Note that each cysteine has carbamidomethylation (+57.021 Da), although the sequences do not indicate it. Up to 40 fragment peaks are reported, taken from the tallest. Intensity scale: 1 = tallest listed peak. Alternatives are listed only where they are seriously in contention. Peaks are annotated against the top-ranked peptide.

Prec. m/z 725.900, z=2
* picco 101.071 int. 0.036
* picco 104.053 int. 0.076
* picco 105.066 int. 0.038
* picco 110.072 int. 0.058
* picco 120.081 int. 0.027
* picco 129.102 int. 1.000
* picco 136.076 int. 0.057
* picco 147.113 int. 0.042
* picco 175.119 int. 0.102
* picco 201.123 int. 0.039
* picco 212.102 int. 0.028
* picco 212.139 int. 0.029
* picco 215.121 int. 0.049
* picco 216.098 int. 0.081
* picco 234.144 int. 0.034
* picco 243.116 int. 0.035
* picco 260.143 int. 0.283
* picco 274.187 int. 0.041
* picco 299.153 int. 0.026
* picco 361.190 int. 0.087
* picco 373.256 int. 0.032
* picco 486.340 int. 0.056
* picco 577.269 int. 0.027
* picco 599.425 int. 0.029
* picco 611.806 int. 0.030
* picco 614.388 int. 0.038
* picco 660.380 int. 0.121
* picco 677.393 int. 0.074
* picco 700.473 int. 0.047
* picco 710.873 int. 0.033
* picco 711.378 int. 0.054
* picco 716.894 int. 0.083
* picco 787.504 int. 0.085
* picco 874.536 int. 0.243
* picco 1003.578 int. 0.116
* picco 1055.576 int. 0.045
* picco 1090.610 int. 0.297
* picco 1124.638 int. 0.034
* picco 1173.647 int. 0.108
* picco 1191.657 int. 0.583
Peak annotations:
m/z 175.12: y1 +R
m/z 274.19: y2 +V
m/z 373.26: y3 +V
m/z 486.34: y4 +L
m/z 599.43: y5 +I
m/z 700.47: y6 +T
m/z 787.50: y7 +S
m/z 874.54: y8 +S
m/z 1003.58: y9 +E
m/z 1090.61: y10 +S
m/z 1191.66: y11 +T
m/z 660.38: y12^2 +K
m/z 260.14: b2 +MK
m/z 361.19: b3 +T
m/z 577.27: b5 +SE
m/z 1173.65: y11-H2O
m/z 243.12: b2-NH3
m/z 716.89: prec-H2O^2
m/z 104.05: M immonium
Likeliest peptide: MKTSESSTILVVR [99%]
Explained intensity: 57%

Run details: The sample was prepared from Homo sapiens. Sample conditions: material: ejaculated spermatozoa. The protein sample was treated with trypsin for digestion. Precursor fragmentation: HCD.